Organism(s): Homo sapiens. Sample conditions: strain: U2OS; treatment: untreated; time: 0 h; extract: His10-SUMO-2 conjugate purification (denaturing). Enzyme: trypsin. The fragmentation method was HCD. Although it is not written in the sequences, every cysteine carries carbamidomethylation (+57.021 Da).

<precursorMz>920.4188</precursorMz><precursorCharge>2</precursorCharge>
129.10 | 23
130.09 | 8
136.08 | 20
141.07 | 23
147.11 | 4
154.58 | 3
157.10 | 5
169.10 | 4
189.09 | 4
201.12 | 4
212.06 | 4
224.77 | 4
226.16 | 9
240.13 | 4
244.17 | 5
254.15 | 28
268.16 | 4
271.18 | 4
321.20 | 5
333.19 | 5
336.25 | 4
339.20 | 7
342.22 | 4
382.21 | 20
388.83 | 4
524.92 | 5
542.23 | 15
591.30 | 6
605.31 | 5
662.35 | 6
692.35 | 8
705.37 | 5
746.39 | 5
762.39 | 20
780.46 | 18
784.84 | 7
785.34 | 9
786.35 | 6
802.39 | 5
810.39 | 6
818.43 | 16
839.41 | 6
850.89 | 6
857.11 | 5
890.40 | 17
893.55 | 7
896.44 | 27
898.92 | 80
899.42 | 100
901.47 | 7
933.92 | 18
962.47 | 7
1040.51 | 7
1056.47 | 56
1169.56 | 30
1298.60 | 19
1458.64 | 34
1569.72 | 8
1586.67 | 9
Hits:
1. [+43.0058]-PLQCEICGFTCRQK, probability 0.99
Mods: carbamylation on the N-terminus | Chemical formula: C75H122N24O24S3 | Monoisotopic mass: 1838.8226 Da | Error: +0.2 ppm | Intensity explained: 42% | Observed mass: 1838.823 Da
Fragment annotation: 129.10 y1-18 | 130.09 y1-17 | 141.07 b1 | 147.11 y1 | 226.16 a2 | 254.15 b2 | 382.21 b3 | 542.23 b4 | 591.30 y4 | 692.35 y5 | 784.84 y12-18^2 | 785.34 y12-17^2 | 896.44 y7 | 1056.47 y8 | 1169.56 y9 | 1298.60 y10 | 1458.64 y11 | 1586.67 y12